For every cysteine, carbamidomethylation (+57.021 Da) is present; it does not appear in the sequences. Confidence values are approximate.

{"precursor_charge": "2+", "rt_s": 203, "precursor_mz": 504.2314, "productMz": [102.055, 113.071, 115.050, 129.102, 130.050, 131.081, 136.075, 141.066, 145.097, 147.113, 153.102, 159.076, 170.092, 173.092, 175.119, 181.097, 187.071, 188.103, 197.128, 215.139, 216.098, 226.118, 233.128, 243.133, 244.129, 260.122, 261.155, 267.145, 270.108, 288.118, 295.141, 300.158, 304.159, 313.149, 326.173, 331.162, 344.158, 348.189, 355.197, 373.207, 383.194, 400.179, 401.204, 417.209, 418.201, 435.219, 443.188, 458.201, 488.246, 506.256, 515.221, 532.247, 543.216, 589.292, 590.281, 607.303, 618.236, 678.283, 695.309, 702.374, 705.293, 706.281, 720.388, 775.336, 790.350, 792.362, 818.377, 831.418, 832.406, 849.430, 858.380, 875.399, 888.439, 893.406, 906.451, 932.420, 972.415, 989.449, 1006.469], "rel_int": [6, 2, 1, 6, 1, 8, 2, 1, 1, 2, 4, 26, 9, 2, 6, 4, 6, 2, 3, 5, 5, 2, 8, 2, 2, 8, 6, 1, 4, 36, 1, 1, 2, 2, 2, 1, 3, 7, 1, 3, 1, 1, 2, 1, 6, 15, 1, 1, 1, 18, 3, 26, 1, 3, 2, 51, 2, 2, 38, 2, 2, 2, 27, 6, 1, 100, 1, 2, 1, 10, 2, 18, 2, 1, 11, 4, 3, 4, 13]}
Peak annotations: y1 at 175.119, y2 at 304.159, y3 at 418.201, y4 at 532.247, y5 at 695.309, y6 at 792.362, y7 at 893.406, b2 at 115.050, b3 at 216.098, b4 at 313.149, y4-NH3 at 515.221, y5-NH3 at 678.283, y6-NH3 at 775.336, y7-H2O at 875.399, y8-H2O at 932.420, b4-H2O at 295.141, b5-H2O at 458.201, a3 at 188.103, imm E at 102.055, imm Y at 136.075
Likeliest peptide: GGTPYNNER (almost certain, 99%)
Modifications: none; Calculated monoisotopic mass: 1006.4468 Da; Matched intensity: 40%; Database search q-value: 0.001
Likely interfering peptide: TGEITASSNK [z=2] - y1 at 147.113, b2 at 159.076, y2 at 261.155, b3 at 288.118, y3 at 348.189, b4 at 401.204, y4 at 435.219, y5 at 506.256, y6 at 607.303, y7 at 720.388, y8 at 849.430, y9 at 906.451

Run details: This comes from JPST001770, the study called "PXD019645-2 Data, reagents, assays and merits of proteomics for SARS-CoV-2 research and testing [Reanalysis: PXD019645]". Proteins were cut into peptides with trypsin. These spectra were measured on Orbitrap Fusion Lumos.